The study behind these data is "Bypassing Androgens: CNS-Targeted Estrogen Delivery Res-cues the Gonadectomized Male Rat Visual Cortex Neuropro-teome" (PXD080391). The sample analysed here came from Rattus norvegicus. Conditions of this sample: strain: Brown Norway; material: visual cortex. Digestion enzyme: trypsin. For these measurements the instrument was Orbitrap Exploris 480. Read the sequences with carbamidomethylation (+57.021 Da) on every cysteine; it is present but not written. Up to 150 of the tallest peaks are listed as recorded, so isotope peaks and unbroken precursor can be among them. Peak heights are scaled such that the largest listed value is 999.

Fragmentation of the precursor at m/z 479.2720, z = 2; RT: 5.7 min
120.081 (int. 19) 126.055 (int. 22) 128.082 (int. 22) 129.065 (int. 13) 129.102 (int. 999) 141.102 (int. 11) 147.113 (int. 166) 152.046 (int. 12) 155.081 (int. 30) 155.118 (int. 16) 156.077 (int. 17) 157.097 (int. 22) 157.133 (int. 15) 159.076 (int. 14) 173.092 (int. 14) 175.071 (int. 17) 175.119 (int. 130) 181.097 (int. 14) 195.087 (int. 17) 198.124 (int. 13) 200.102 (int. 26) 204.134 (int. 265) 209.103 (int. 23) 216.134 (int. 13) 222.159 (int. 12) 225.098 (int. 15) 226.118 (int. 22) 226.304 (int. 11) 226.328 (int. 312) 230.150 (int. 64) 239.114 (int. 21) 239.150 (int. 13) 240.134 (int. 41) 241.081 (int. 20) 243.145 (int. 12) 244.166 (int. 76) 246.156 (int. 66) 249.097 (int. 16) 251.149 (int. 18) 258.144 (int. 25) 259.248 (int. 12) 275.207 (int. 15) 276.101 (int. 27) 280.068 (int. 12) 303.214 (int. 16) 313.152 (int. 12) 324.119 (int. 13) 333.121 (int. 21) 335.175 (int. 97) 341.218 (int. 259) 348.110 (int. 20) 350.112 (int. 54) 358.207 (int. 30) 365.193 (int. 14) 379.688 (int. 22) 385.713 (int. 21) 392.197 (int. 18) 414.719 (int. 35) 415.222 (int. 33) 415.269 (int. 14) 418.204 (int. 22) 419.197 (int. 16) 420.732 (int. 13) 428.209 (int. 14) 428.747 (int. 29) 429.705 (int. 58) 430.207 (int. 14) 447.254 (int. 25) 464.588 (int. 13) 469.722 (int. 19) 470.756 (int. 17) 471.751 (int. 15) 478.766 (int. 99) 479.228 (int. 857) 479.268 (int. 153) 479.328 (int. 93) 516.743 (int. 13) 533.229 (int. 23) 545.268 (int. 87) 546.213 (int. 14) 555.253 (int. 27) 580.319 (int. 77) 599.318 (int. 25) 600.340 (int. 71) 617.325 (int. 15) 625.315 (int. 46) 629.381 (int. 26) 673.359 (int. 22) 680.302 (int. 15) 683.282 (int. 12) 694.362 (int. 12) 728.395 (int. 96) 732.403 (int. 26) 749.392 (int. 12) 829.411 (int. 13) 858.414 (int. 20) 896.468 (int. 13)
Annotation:
* 129.102 = y1-H2O
* 147.113 = y1
* 230.150 = b2
* 244.166 = y2
* 341.218 = y3
* 358.207 = b3
* 428.747 = y8++
* 470.756 = precursor-NH3++
* 599.318 = b6-H2O
* 600.340 = y6
* 617.325 = b6
* 728.395 = y7
Assignment: TKQTGTPPK (very high, 98%)
Modifications: none; Precursor mass error: +0.4 ppm; Matched intensity: 33%; Bonds covered: 6 of 8; Observed mass: 956.529 Da